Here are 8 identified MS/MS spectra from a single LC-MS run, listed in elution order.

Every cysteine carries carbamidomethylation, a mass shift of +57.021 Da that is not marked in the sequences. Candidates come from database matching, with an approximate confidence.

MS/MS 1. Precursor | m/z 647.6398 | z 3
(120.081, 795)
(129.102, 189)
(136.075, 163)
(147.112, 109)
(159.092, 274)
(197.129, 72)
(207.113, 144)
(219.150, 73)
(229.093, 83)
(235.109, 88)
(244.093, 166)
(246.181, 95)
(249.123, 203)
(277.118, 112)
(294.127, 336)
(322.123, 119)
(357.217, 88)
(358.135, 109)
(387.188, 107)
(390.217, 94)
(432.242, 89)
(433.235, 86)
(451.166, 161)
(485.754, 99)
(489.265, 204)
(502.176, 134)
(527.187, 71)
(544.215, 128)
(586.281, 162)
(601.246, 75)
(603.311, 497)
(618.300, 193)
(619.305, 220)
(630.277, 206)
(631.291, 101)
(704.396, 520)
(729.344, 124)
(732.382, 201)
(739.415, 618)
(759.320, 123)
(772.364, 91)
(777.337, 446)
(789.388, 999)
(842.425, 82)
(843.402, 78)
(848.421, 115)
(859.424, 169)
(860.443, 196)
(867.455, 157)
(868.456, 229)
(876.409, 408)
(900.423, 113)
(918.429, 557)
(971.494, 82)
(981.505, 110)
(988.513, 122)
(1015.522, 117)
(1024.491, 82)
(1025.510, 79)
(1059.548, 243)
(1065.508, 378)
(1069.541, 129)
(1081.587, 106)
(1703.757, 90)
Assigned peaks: y1 = 147.112, y2 = 246.181, y4 = 489.265, y5 = 603.311, y6 = 789.388, y7 = 918.429, y8 = 1065.508, b3 = 390.217, b6 = 777.337, b7 = 876.409, y1-H2O = 129.102, y3-H2O = 357.217, y5-NH3 = 586.281, y6-NH3 = 772.364, y7-H2O = 900.423, b5-H2O = 630.277, b6-H2O = 759.320, int(NN) = 229.093, int(NE) = 244.093, int(FE-CO) = 249.123, int(FE) = 277.118, int(NNE) = 358.135, int(NEEE) = 502.176, int(EWNN) = 544.215, immonium F = 120.081, immonium W = 159.092
Best hit: FKNEEEVFEWNNEVK
P(correct): 0.99
Runners-up: none found
Modified residues: none; Error: +1.2 ppm

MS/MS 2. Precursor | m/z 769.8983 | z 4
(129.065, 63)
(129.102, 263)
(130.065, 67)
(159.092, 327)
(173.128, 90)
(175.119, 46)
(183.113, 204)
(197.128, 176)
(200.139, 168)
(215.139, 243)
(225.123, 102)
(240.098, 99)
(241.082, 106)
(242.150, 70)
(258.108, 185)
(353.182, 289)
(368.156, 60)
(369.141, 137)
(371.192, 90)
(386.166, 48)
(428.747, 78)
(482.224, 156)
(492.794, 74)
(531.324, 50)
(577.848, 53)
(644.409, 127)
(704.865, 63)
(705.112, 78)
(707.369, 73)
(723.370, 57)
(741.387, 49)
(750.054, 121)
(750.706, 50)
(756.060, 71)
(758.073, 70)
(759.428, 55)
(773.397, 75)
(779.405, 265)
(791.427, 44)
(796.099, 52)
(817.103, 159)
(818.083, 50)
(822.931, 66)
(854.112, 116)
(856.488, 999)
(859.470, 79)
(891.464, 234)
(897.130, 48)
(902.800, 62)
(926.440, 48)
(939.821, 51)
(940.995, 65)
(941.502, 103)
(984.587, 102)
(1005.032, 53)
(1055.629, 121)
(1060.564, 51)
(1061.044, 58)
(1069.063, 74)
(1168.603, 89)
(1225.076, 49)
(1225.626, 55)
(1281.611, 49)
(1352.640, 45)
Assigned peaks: y1 = 175.119, y5 = 531.324, y6 = 644.409, y7 = 759.428, y8 = 856.488, y8++ = 428.747, y9 = 984.587, y9++ = 492.794, y10 = 1055.629, y11++ = 577.848, y14++ = 773.397, y15++ = 822.931, y16++ = 891.464, y17++ = 940.995, y18++ = 1005.032, y19++ = 1069.063, y21++ = 1168.603, y21+++ = 779.405, y22+++ = 817.103, y24+++ = 902.800, b3 = 371.192, b6 = 741.387, y16-CH4SO++ = 859.470, b2-H2O = 225.123, b3-H2O = 353.182, b4-H2O = 482.224, b6-H2O = 723.370, a2 = 215.139, int(AK) = 200.139, int(QE-H2O) = 240.098, int(LQ) = 242.150, int(QE) = 258.108, int(QEQ-H2O) = 368.156, int(QEQ) = 386.166, y17++ 13C = 941.502
Best hit: ELQEQLAQQQVHVEM[Oxidation]DVAKPDLTAALR
P(correct): 0.98
Runners-up: none found
Modified residues: oxidation on M15; Error: -0.6 ppm

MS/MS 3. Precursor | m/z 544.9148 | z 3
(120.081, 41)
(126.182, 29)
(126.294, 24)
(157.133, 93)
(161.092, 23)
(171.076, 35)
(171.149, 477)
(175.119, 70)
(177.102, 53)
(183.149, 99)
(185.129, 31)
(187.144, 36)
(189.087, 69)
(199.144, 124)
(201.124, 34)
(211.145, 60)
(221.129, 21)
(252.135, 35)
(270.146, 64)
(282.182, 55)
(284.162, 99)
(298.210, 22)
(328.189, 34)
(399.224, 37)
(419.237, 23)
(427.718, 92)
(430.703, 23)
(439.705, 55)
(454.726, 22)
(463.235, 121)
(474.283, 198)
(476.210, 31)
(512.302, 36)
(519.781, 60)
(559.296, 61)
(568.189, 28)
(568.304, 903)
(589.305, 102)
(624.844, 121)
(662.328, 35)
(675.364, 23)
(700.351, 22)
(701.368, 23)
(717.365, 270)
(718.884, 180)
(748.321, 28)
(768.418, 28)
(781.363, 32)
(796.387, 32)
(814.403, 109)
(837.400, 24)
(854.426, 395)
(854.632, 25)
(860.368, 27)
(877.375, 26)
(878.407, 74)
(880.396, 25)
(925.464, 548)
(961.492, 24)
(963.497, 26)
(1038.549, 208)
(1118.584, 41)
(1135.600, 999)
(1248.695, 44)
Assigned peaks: y1 = 175.119, y4 = 476.210, y7 = 748.321, y8 = 877.375, a2 = 177.102, immonium F = 120.081
Best hit: GFGFVTFENSADADR
P(correct): 0.90
Runners-up: none found
Modified residues: none; Error: +0.6 ppm

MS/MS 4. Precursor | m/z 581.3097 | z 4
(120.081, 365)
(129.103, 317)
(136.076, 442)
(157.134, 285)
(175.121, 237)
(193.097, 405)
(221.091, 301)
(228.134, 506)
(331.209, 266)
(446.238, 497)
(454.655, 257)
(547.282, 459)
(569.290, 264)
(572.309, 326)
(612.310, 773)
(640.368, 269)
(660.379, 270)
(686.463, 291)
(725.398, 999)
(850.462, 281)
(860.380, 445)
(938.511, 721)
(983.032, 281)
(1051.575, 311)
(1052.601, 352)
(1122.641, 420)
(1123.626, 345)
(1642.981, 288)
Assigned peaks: y5 = 612.310, y6 = 725.398, y8 = 938.511, y9 = 1051.575, y10 = 1122.641, b7 = 860.380, y1-H2O = 129.103
Best hit: MKDLEENLNIAINVIEAHQK
P(correct): 0.90
Runners-up: none found
Modified residues: none; Error: +2.0 ppm

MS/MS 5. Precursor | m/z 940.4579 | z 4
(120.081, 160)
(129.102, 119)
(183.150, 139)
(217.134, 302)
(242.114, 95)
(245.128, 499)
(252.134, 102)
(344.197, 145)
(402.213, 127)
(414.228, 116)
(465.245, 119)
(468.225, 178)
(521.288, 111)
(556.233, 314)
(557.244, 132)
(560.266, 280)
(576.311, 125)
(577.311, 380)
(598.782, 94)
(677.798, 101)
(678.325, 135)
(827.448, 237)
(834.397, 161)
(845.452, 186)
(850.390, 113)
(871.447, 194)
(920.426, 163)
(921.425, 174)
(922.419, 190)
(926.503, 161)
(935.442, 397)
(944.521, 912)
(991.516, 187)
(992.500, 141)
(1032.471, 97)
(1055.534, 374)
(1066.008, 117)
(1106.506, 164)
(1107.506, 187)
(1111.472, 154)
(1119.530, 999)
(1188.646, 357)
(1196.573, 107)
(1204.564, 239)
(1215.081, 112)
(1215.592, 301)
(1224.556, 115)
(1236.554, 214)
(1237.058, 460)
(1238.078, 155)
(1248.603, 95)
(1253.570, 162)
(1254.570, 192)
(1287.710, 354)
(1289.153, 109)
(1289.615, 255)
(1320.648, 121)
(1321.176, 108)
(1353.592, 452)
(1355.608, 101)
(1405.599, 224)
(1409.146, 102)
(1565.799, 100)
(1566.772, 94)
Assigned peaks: y4 = 577.311, y7 = 935.442, y7++ = 468.225, y9 = 1119.530, y9++ = 560.266, y21++ = 1236.554, b5 = 576.311, b8 = 845.452, b9 = 944.521, b10++ = 521.288, b11 = 1188.646, b12 = 1287.710, b24++ = 1320.648, y1-H2O = 129.102, y7-CH4SO = 871.447, y9-CH4SO = 1055.534, y21-CH4SO++ = 1204.564, b8-H2O = 827.448, b8-H2O++ = 414.228, b9-H2O = 926.503, int(VPF) = 344.197, immonium F = 120.081, y21++ 13C = 1237.058
Best hit: KIGYNPATVPFVPISGWHGDNM[Oxidation]LEPSPNM[Oxidation]PWFK
P(correct): 0.90
Runners-up: none found
Modified residues: oxidation on M22 and oxidation on M29; Error: -1.0 ppm

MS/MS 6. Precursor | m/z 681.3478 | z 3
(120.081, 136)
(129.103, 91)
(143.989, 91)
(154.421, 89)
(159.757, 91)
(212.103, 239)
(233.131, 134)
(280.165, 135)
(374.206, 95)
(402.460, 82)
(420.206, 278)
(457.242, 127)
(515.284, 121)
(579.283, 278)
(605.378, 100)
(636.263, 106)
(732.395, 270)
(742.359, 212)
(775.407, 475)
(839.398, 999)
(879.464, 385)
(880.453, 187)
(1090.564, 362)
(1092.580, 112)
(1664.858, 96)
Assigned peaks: y5 = 579.283, y7 = 839.398, y7++ = 420.206, b6 = 732.395, b7 = 879.464, b9 = 1090.564, y1-H2O = 129.103, y5-CH4SO = 515.284, y7-CH4SO = 775.407, int(PN) = 212.103, int(LPY) = 374.206, immonium F = 120.081
Best hit: FKLDLDFPNLPYLM[Oxidation]DGK
P(correct): 0.90
Runners-up: none found
Modified residues: oxidation on M14; Error: -0.7 ppm

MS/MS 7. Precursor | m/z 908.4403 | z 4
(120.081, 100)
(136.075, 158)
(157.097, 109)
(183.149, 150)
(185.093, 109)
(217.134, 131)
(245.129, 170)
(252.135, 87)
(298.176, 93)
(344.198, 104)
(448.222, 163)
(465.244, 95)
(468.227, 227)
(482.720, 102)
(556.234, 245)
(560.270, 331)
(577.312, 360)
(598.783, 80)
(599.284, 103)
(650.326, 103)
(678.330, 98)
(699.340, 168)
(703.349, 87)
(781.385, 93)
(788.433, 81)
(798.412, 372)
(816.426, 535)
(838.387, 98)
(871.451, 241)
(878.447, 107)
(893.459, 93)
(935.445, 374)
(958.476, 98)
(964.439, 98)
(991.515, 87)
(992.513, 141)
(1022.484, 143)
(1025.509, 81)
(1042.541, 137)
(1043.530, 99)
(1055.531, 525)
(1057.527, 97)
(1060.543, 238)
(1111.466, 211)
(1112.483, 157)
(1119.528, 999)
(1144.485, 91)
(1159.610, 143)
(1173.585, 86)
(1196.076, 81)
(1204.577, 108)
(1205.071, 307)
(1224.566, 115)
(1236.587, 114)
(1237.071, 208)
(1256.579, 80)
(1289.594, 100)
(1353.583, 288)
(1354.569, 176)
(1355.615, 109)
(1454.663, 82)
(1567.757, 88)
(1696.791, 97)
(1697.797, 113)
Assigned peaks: y4 = 577.312, y6 = 838.387, y7 = 935.445, y7++ = 468.227, y8 = 1022.484, y9 = 1119.528, y9++ = 560.270, b4 = 448.222, b8 = 816.426, b10 = 1060.543, b11 = 1159.610, b23++ = 1256.579, y7-CH4SO = 871.451, y8-CH4SO = 958.476, y9-CH4SO = 1055.531, b6-NH3 = 599.284, b7-H2O = 699.340, b8-H2O = 798.412, b10-H2O = 1042.541, b10-NH3 = 1043.530, a8 = 788.433, int(PS-CO) = 157.097, int(PS) = 185.093, int(PF-CO) = 217.134, int(PF) = 245.129, int(TVP) = 298.176, int(VPF) = 344.198, immonium F = 120.081, immonium Y = 136.075
Best hit: IGYNPATVPFVPISGWHGDNM[Oxidation]LEPSPNM[Oxidation]PWFK
P(correct): 0.90
Runners-up: none found
Modified residues: oxidation on M21 and oxidation on M28; Error: +5.8 ppm

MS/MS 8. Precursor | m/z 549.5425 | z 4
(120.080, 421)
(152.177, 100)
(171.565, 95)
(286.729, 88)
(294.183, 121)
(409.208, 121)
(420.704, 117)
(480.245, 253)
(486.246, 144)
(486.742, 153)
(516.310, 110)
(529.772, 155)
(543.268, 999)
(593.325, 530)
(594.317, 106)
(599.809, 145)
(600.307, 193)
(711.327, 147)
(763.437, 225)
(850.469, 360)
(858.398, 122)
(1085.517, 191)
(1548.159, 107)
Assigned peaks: y2 = 294.183, y3 = 409.208, y4 = 480.245, y5 = 593.325, y7 = 763.437, y8 = 850.469, b6 = 711.327, b7 = 858.398, b8++ = 486.246, b9 = 1085.517, b9++ = 543.268, b10++ = 599.809, b7-H2O++ = 420.704, immonium F = 120.080, b10++ 13C = 600.307
Best hit: DHHAHLFLNIFSGILADFK
P(correct): 0.99
Runners-up: none found
Modified residues: none; Error: +3.9 ppm

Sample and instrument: Material from Rattus norvegicus was analysed. The study asks whether Arc/Arg3.1 forms oligomers in mammalian brain, using in situ crosslinking, Arc immunoprecipitation and SDS-PAGE. Gel bands matching Arc monomer, dimer or oligomer sizes were excised and analysed by LC-MS/MS to confirm Arc in them. Dentate gyrus tissue after LTP induction in rats was compared with contralateral control tissue by immunoblotting. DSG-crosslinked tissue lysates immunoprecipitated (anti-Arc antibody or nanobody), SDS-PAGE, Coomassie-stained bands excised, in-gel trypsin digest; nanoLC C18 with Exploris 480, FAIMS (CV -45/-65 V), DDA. Enzymatic digestion was performed using trypsin. Peptides were fragmented with HCD and the spectra were recorded on Orbitrap Exploris 480.